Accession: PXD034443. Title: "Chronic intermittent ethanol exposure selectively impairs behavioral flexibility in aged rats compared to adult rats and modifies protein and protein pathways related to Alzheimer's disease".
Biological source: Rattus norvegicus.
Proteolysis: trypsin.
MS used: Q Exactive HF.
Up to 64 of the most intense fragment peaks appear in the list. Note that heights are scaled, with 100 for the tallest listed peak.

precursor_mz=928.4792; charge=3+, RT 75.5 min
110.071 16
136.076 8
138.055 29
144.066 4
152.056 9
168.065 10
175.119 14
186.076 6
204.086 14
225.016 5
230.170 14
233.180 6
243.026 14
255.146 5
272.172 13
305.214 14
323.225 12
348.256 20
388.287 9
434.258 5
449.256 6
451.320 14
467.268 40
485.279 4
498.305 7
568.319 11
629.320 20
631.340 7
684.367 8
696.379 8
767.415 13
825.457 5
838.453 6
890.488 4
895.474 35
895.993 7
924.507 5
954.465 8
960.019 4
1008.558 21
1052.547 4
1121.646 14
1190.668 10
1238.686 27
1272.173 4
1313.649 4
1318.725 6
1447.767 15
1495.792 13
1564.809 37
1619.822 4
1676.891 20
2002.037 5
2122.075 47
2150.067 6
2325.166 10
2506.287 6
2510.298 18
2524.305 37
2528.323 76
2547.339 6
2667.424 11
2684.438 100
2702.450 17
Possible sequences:
- [TMTpro]-EK[TMTpro]EAGDEQS[Phospho]LLGAAQGPAAPR: secure, 99%
Mods: a TMTpro tag on the N-terminus, a TMTpro tag on K2 and phosphorylation on S9
Elemental formula: C103[13C]14H194N29[15N]4O42P
Monoisotopic mass: 2782.4148 Da
Mass error: +0.4 ppm
Bonds covered: 14 of 20
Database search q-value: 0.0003
From protein: Acid-sensing ion channel 4 (Asic4, Q9JHS6)
Protein positions: 20-40
Species: Rattus norvegicus
Stretches of unproven order: K2-E3, A4-D6, G16-A19
What each peak is: 175.119 is y1, 272.172 is y2, 568.319 is y6, 696.379 is y7, 767.415 is y8, 838.453 is y9, 895.474 is y10, 1008.558 is y11, 1121.646 is y12, 434.258 is b1, 498.305 is b3 2+, 1238.686 is b6, 684.367 is b7 2+, 1495.792 is b8, 255.146 is y2-NH3, 1190.668 is y13-H3PO4, 1318.725 is y14-H3PO4, 1447.767 is y15-H3PO4, 1619.822 is y17-H3PO4, 1564.809 is b9-H3PO4, 895.993 is b11-H3PO4 2+, 924.507 is b12-H3PO4 2+, 960.019 is b13-H3PO4 2+, 305.214 is whole tag